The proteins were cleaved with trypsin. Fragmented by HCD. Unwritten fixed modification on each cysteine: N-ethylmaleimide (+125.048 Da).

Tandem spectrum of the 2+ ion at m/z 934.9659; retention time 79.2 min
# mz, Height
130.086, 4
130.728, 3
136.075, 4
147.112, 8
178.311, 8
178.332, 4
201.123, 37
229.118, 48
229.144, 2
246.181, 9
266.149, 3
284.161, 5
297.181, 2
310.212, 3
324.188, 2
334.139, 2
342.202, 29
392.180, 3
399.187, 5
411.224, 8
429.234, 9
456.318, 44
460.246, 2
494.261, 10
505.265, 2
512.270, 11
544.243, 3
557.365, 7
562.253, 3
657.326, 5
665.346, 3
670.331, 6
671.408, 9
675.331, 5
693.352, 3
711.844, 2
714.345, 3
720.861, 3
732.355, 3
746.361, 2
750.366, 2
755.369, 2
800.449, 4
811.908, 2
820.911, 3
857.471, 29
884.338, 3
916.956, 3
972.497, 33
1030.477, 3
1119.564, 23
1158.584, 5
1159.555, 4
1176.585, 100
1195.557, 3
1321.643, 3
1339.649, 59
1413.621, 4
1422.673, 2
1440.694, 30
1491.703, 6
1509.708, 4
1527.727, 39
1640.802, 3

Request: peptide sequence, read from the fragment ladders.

The precursor appears at m/z 934.9659 with charge 2+; its neutral mass is 1867.917 Da.

y series from the C-terminal end, starting value H2O + H+ (19.018):
y1 147.112: +128.094 = K
y2 246.181: +99.069 = V
y4 456.318: +210.137 = possibly L/I + P
y5 557.365: +101.047 = T
y6 671.408: +114.043 = N
y7 800.449: +129.041 = E
y8 857.471: +57.022 = G
y9 972.497: +115.026 = D
y10 1119.564: +147.067 = F
y11 1176.585: +57.021 = G
y12 1339.649: +163.064 = Y
y13 1440.694: +101.045 = T
y14 1527.727: +87.033 = S
y15 1640.802: +113.075 = L/I
Delta (MH+ - last y): 228.12 = possibly D + L/I, or E + V

Starting from a proton (1.007), the b series reads from the N-terminus:
b2 229.118: +228.111 = possibly D + L/I, or E + V, or M + P
b3 342.202: +113.084 = L/I
b4 429.234: +87.032 = S
b? 750.366: +321.132 = residues not identified by this step
b? 1413.621: +663.255 = residues not identified by this step

These singly charged ions give only part of the sequence: [228.111]LSTYGFDGENT[210.137]VK. Read L as L or I.

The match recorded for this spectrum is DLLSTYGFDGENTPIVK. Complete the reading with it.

The gap of 228.111 is DL, calculated 228.111.
The gap of 210.137 is PI, calculated 210.137.
Peptide mass: 1867.920 Da (calculated).

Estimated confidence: 99%
Marked peaks: 1176.59 = y11+, 1339.65 = y12+, 229.12 = b2+, 456.32 = y4+, 1527.73 = y14+, 201.12 = a2+, 972.50 = y9+, 1440.69 = y13+, 857.47 = y8+, 342.20 = b3+, 1119.56 = y10+, 512.27 = b5-H2O+, 429.23 = b4+, 671.41 = y6+, 246.18 = y2+, 411.22 = b4-H2O+, 147.11 = y1+, 557.37 = y5+, 670.33 = y12++, 675.33 = b6-H2O+, 1158.58 = y11-H2O+, 800.45 = y7+, 136.08 = immonium Y, 1413.62 = b13+, 1509.71 = y14-H2O+, 130.09 = y1-NH3+, 1159.56 = y11-NH3+, 1640.80 = y15+, 820.91 = y15++, 1321.64 = y12-H2O+, 732.36 = b7-H2O+, 310.21 = int(PIV), 711.84 = y13-H2O++, 324.19 = b3-H2O+, 811.91 = y15-H2O++, 750.37 = b7+, 755.37 = y14-H2O++